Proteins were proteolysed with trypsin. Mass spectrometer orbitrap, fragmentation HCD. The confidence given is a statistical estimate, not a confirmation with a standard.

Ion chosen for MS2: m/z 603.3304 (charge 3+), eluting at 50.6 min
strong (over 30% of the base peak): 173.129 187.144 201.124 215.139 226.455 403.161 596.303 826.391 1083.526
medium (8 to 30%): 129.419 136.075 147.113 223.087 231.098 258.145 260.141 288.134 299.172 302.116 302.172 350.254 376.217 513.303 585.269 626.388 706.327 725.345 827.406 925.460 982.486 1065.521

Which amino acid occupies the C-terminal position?
K, lysine.

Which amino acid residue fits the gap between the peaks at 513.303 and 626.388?
The observed gap, 113.085, agrees with the residue mass of leucine or isoleucine (L/I), 113.084.

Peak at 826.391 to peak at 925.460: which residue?
The two peaks differ by 99.069; this matches valine (V), residue mass 99.068.

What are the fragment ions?
147.113 is y1, 376.217 is y3, 596.303 is y5, 725.345 is y6, 826.391 is y7, 925.460 is y8, 982.486 is y9, 1083.526 is y10, 215.139 is b2, 513.303 is b5, 626.388 is b6, 258.145 is y2-NH3, 1065.521 is y10-H2O, 187.144 is a2, 173.129 is int. VT-CO, 201.124 is int. VT, 231.098 is int. TE, 299.172 is int. IAN, 136.075 is Y immonium

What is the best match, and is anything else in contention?
1) TLIANLVTGVTEGYTQK [secure]